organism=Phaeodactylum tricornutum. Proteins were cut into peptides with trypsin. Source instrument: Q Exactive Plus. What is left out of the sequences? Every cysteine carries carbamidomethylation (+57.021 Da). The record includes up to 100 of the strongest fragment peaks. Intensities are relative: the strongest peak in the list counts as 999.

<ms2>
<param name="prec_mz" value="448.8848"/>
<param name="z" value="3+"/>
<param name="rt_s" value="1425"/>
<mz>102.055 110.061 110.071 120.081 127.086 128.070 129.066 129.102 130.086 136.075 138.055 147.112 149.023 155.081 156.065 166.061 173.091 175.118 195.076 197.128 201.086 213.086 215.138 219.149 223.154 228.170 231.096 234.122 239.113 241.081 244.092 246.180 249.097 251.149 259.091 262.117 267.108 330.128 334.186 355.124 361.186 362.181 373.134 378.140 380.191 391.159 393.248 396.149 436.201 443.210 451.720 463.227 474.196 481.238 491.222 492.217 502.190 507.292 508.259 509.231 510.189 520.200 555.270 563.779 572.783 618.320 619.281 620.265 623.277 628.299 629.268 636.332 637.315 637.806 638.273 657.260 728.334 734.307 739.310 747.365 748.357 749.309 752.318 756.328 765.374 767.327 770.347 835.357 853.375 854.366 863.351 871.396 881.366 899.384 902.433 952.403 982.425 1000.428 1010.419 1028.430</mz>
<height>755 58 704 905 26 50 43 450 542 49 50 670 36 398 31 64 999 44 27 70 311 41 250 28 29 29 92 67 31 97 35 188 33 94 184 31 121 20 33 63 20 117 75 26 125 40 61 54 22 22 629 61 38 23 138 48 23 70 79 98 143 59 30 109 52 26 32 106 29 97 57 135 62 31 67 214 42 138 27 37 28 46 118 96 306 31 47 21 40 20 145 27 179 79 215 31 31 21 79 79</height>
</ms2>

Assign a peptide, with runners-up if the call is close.
AEEIHEENFVK (prob. 99%)

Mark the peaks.
102.055: immonium E | 110.071: immonium H | 120.081: immonium F | 129.102: y1-H2O | 130.086: y1-NH3 | 147.112: y1 | 173.091: a2 | 197.128: y3++ | 201.086: b2 | 223.154: internal IH-CO | 228.170: y2-H2O | 231.096: internal EE-CO | 234.122: internal NF-CO | 239.113: internal HE-CO | 241.081: internal EE-H2O | 244.092: internal EN | 246.180: y2 | 249.097: internal HE-H2O | 251.149: internal IH | 259.091: internal EE | 262.117: internal NF | 267.108: internal HE | 330.128: b3 | 355.124: internal EEN-H2O | 361.186: internal NFV | 362.181: internal EIH-H2O | 373.134: internal EEN | 378.140: internal HEE-H2O | 380.191: internal EIH | 391.159: internal ENF | 393.248: y3 | 396.149: internal HEE | 443.210: b4 | 451.720: y7++ | 507.292: y4 | 508.259: y8++ | 509.231: internal EEIH | 510.189: internal HEEN | 520.200: internal EENF | 563.779: y9-H2O++ | 572.783: y9++ | 618.320: y5-H2O | 628.299: y10-H2O++ | 636.332: y5 | 747.365: y6-H2O | 765.374: y6 | 902.433: y7 | 952.403: b8

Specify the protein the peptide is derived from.
Methyltransferase domain-containing protein (PTTT1_LOCUS10977, A0A8J9S2A7), residues 44 to 54.

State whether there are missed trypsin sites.
Zero missed sites.

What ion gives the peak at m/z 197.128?
What appears at m/z 197.128 is y3++, namely the last 3 residues (FVK), charge 2+.

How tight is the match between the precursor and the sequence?
Calculated m/z 448.8859 implies an error of -2.4 ppm.